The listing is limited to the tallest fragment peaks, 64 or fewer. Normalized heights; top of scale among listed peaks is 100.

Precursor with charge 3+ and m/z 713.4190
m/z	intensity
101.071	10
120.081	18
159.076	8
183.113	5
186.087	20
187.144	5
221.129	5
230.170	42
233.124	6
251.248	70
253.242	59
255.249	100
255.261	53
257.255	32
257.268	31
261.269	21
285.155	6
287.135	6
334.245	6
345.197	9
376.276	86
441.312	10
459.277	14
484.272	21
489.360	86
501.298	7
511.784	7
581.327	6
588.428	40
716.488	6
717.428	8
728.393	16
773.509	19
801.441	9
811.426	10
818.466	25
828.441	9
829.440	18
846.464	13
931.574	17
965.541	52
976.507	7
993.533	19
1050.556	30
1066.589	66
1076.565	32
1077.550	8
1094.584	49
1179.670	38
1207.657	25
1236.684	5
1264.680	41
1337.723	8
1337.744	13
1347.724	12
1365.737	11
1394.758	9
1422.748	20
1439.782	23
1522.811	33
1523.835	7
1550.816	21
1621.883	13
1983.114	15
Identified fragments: 376.276 = y1+ +K[TMT6plex], 489.360 = y2+ +I, 588.428 = y3+ +V, 716.488 = y4+ +Q, 773.509 = y5+ +G, 931.574 = y7+ +GT, 345.197 = b1+ +[TMT6plex]-D, 501.298 = b2+ +R, 846.464 = b5+ +PFT, 993.533 = b6+ +F, 1094.584 = b7+ +T, 1207.657 = b8+ +L, 1264.680 = b9+ +G, 1365.737 = b10+ +T, 1422.748 = b11+ +G, 1550.816 = b12+ +Q, 484.272 = b2-NH3+, 581.327 = b3-NH3+, 728.393 = b4-NH3+, 829.440 = b5-NH3+, 976.507 = b6-NH3+, 1076.565 = b7-H2O+, 1077.550 = b7-NH3+, 1347.724 = b10-H2O+, 818.466 = a5+, 965.541 = a6+, 1066.589 = a7+, 1179.670 = a8+, 1337.744 = a10+, 1394.758 = a11+, 1522.811 = a12+, 159.076 = GT internal, 186.087 = GQ internal, 285.155 = GQV internal, 287.135 = TGQ internal, 101.071 = Q immonium, 120.081 = F immonium, 230.170 = cleaved tag
Candidate peptides:
  [TMT6plex]-DRPFTFTLGTGQVIK[TMT6plex] (confidence 0.99)
Modified residues: a TMT 6/10/11-plex tag on the N-terminus and a TMT 6/10/11-plex tag on K15; Calculated monoisotopic mass: 2137.2301 Da; Precursor mass error: +2.4 ppm; Matched intensity: 62%; Bond coverage: 12 of 14; Source protein: peptidylprolyl isomerase (A0A3Q2CXS1); Location: 70-84; Measured neutral mass: 2137.235 Da; Order not shown by the fragments: P3-T5

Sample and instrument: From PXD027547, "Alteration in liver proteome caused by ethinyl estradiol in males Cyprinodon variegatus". Sample origin: Cyprinodon variegatus. Recorded for this sample: run type: fraction series; material: liver; sex: male; TMT mix: 5 ethinyl estradiol 100 ng/L pools and 5 solvent control (DMSO) pools; time: 7 days exposure. The enzyme used for digestion was trypsin. Spectra from LTQ Orbitrap Elite.